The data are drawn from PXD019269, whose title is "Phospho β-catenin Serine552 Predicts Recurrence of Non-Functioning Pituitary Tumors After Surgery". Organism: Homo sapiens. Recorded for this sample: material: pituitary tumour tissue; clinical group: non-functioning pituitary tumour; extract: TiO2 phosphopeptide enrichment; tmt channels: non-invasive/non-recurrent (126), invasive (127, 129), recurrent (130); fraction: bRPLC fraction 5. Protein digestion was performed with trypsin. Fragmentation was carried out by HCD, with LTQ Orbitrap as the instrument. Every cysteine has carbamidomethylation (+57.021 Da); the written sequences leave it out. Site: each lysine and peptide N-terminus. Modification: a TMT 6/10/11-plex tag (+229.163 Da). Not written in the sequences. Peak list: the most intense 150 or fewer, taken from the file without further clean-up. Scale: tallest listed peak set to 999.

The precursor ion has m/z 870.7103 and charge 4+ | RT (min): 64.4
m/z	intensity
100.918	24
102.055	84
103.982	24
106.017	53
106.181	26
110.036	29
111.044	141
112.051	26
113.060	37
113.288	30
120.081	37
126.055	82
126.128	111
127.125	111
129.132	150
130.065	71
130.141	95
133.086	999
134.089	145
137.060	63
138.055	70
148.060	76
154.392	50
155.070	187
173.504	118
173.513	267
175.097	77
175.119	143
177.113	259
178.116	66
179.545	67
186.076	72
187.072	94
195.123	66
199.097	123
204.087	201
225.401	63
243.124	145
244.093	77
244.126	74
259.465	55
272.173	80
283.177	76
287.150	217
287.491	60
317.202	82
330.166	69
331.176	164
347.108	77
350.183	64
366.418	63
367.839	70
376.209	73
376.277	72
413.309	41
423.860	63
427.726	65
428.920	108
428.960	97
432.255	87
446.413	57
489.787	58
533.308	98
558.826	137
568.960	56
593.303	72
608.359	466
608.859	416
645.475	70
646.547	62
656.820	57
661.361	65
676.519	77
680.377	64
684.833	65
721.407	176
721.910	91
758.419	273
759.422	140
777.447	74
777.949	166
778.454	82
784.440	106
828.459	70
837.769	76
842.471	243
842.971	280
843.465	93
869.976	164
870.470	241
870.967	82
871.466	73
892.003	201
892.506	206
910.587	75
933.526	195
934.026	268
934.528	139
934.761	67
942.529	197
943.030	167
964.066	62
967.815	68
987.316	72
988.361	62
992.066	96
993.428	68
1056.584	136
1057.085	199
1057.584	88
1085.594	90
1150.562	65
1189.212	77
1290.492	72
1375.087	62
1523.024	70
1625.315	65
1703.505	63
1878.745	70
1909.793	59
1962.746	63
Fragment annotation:
175.119,y1
432.255,y4
533.308,y5
661.361,y6
758.419,y7
684.833,y13++
317.202,b1
558.826,b7++
608.359,b8++
721.407,b10++
777.949,b11++
842.471,b12++
892.003,b13++
942.529,b14++
992.066,b15++
1056.584,b16++
427.726,y8-H2O++
933.526,b14-H2O++
330.166,internal EVT
102.055,E immonium
126.128,tag reporter
127.125,tag reporter
129.132,tag reporter
130.141,tag reporter
608.859,b8++ iso1
721.910,b10++ iso1
759.422,y7 iso1
778.454,b11++ iso1
842.971,b12++ iso1
892.506,b13++ iso1
934.026,b14-H2O++ iso1
934.528,b14-H2O++ iso2
943.030,b14++ iso1
1057.085,b16++ iso1
1057.584,b16++ iso2
Putative IDs: {"SPGSNSKVPEIEVTVEGPNNNNPQTSAVR": 0.99}
Mods: only the fixed ones; Elemental formula: C141[13C]8H245N41[15N]2O52; Theoretical neutral mass: 3478.8058 Da; Error: +1.8 ppm; Backbone bonds with an ion: 15 of 28; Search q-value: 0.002; Species: Homo sapiens; Measured neutral mass: 3478.812 Da